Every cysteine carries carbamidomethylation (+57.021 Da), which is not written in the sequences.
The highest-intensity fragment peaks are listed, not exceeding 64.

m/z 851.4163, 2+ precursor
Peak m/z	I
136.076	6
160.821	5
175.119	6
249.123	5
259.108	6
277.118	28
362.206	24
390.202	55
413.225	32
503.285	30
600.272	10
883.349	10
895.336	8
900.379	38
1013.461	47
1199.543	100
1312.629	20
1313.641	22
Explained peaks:
mz,ion
1199.543,y_9
390.202,b_3
1013.461,y_8
900.379,y_7
413.225,y_3
503.285,b_4
277.118,b_2
362.206,a_3
1313.641,y_10 iso1
1312.629,y_10
883.349,y_7-NH3
600.272,y_9++
175.119,y_1
259.108,b_2-H2O
249.123,a_2
Candidate peptides:
1. [Formyl]-TFLIWINEEDHTR	0.85
Modified residues: formylation on the N-terminus; Molecular formula: C77H112N20O24; Theoretical neutral mass: 1700.8158 Da; Source protein: Creatine kinase S-type, mitochondrial (Ckmt2, Q6P8J7); Taxon: Mus musculus

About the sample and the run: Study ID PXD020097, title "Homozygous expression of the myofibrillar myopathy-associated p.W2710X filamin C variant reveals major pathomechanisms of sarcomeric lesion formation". Source species: Mus musculus. The sample: material: soleus muscle fiber sarcoplasm, laser-microdissected; extract: tryptic digest. Peptides were produced with trypsin as the protease. Acquired on Q Exactive.